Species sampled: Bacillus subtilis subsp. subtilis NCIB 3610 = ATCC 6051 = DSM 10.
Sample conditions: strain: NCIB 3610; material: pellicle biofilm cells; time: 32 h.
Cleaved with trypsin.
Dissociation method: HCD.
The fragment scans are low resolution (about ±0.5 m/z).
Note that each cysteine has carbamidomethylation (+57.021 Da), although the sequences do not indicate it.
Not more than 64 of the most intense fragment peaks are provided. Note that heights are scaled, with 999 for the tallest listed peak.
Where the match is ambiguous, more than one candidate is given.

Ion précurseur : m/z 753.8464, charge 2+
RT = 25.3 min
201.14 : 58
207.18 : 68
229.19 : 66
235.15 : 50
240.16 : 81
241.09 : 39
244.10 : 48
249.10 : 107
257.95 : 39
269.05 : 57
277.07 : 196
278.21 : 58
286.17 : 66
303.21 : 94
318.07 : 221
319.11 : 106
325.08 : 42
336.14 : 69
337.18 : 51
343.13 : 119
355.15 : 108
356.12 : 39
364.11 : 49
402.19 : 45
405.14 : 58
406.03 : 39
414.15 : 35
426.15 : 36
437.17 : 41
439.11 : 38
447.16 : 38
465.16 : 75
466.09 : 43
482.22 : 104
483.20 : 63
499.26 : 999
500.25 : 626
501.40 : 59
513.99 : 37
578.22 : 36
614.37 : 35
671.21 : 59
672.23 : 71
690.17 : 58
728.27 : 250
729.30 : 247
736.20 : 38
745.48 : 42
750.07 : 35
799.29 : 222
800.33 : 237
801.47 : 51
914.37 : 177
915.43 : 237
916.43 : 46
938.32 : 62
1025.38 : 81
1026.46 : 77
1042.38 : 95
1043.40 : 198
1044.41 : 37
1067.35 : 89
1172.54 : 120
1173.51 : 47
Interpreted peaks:
y2+ 303.21
y3+ 402.19
y4+ 499.26
y5+ 614.37
y6+ 671.21
y7+ 728.27
y8+ 799.29
y9+ 914.37
y10+ 1042.38
b3+ 336.14
b4+ 465.16
y2-NH3+ 286.17
y4-NH3+ 482.22
y10-NH3+ 1025.38
b3-H2O+ 318.07
b4-H2O+ 447.16
b6-H2O+ 690.17
a4+ 437.17
Possible sequences:
#1 TSFEQDAGGDPVQR	99%
Formula: C62H95N19O25 | Error: +2.4 ppm | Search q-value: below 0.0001 | Protein match: Plipastatin synthase subunit A (ppsA, P39845) | Order not shown by the fragments: T1-F3, Q13-R14